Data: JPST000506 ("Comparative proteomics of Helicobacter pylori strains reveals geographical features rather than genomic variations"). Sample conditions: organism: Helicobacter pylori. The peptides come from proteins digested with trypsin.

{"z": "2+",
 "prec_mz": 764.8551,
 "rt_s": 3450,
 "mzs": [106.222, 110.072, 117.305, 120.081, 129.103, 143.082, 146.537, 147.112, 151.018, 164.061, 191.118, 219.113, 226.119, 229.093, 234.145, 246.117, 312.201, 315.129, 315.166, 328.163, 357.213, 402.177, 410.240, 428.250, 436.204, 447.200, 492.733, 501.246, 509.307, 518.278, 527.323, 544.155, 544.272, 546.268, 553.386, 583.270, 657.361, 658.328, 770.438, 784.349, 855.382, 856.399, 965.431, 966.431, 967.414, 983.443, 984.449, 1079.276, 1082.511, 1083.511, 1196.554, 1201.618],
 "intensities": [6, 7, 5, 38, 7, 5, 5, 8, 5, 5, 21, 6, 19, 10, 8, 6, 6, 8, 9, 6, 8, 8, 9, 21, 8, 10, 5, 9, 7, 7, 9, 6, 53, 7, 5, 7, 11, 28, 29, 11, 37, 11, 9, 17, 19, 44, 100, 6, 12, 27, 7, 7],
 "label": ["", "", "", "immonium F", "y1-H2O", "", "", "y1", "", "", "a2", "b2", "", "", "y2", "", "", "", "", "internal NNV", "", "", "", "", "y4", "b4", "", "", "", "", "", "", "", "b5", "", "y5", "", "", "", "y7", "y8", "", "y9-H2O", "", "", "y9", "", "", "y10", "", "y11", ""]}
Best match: AFNNVQANSFSDSK (prob. 99%)
Chemical formula: C65H97N19O24
Calculated mass: 1527.6954 Da
Cleavages seen: 10 of 13
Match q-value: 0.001
Observed mass: 1527.696 Da
Specificity: one end was not made by the enzyme
Order taken from the database: A1-F2, N8-S9, S11-D12